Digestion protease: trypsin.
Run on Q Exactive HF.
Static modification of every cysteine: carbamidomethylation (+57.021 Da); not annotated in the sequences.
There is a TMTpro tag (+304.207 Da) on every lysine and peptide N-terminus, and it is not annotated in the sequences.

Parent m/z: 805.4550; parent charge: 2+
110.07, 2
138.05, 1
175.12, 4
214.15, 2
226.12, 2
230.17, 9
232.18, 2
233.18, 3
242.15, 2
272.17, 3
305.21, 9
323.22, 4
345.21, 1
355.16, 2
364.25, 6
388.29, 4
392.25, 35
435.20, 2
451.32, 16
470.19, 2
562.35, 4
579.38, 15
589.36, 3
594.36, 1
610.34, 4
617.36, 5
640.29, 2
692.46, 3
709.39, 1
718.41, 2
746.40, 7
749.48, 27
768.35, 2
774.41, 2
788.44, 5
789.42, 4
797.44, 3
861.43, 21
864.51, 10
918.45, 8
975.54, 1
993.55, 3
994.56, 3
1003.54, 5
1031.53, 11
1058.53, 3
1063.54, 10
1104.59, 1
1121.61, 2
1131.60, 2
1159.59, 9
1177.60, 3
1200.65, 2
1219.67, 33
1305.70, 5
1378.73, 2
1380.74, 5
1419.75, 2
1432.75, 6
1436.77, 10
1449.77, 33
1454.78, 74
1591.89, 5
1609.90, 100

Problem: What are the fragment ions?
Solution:
y1+ +K	451.32
y2+ +Q	579.38
y3+ +I	692.46
y4+ +G	749.48
y5+ +N[Deamidated]	864.51
y6+ +E	993.55
y7+ +Q	1121.61
b1+ +S	392.25
b3+ +PQ	617.36
b4+ +E	746.40
b5+ +N[Deamidated]	861.43
b6+ +G	918.45
b7+ +I	1031.53
b8+ +Q	1159.59
y2-NH3+	562.35
y6-H2O+	975.54
y7-NH3+	1104.59
y8-H2O+	1200.65
a1+	364.25
a3+	589.36
a4+	718.41
a7+	1003.54
a8+	1131.60
prec+	1609.90
internal PQE	355.16
internal PQEN[Deamidated]	470.19
internal PQEN[Deamidated]GI	640.29
intact tag	305.21
y6+ isotope	994.56

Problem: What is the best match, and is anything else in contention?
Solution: SPQEN[Deamidated]GIQK, 0.99

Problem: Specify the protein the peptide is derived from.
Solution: Oxysterol-binding protein (Osbpl2, A6KMB6), residues 50 to 58.

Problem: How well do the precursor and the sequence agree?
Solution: A theoretical m/z of 805.4557 puts the error at -0.9 ppm.

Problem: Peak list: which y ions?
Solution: y1, y2, y3, y4, y5, y6 and y7.